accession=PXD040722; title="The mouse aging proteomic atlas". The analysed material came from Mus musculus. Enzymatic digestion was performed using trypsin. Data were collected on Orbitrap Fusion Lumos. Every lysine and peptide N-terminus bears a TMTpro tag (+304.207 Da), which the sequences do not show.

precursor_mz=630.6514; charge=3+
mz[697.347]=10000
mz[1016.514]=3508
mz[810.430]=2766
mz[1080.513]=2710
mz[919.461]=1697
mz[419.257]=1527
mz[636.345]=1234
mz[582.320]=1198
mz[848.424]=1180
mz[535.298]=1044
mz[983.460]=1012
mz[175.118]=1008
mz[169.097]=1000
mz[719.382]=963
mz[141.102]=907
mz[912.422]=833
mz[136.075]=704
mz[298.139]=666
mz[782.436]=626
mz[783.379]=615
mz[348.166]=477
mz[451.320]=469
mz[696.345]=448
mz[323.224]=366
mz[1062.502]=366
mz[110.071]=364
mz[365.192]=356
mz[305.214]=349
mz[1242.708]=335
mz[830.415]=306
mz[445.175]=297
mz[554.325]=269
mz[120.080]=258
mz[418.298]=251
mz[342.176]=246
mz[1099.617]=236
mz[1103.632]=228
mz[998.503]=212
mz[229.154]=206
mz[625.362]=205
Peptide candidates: {"NYDIPAEM[+15.9949]TGLW[+3.9949]R": "strong, 90%"}
PTMs: oxidation on M8 and oxidation to kynurenine on W12; Chemical formula: C77[13C]7H129N19[15N]2O26S; Monoisotopic mass: 1888.9314 Da; Mass error: +0.5 ppm; Protein: Chloride intracellular channel protein 5 (Clic5, Q8BXK9); Residues: 204-216; Species: Mus musculus; Neutral mass: 1888.932 Da; Order not shown by the fragments: G10-L11
Assigned peaks: b3 at 697.347, y9-CH4SO at 1016.514, b4 at 810.430, y9 at 1080.513, y8-CH4SO at 919.461, b1 at 419.257, y5 at 636.345, b2 at 582.320, y7-CH4SO at 848.424, y4 at 535.298, y8 at 983.460, y1 at 175.118, PA internal at 169.097, y6-CH4SO at 719.382, PA-CO internal at 141.102, y7 at 912.422, imm Y at 136.075, PAE internal at 298.139, a4 at 782.436, y6 at 783.379, y2-NH3 at 348.166, y9-H2O at 1062.502, y2 at 365.192, intact tag at 305.214, PAEM[+15.9949] internal at 445.175, a2 at 554.325